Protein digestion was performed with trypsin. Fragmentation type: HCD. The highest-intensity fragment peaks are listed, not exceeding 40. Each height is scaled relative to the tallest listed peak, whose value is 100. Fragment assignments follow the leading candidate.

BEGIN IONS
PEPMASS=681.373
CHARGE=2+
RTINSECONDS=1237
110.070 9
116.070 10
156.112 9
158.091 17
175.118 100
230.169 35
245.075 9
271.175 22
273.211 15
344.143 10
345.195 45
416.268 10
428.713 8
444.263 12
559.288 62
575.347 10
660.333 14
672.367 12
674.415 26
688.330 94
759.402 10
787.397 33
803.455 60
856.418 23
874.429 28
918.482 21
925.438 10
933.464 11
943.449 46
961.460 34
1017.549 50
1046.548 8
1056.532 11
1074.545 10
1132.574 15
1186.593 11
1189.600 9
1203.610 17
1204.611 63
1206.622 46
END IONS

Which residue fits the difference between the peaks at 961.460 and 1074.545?
The step is 113.085; leucine or isoleucine (L/I) has residue mass 113.084 and matches it.

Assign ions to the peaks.
y1+ 175.118
y5+ 575.347
y6+ 674.415
y7+ 803.455
y8+ 918.482
y9+ 1017.549
b1+ 345.195
b2+ 444.263
b3+ 559.288
b4+ 688.330
b5+ 787.397
b6+ 874.429
b7+ 961.460
b8+ 1074.545
y1-NH3+ 158.091
y2-NH3+ 271.175
b6-H2O+ 856.418
b7-H2O+ 943.449
b8-H2O+ 1056.532
a2+ 416.268
a4+ 660.333
a5+ 759.402
a7+ 933.464
a8+ 1046.548
precursor-H2O++ 672.367
internal DE 245.075
internal VDE 344.143
whole tag 230.169

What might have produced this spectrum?
(+229.16)-DVDEVSSLLR
Probability correct: 0.99
Other possibilities: none found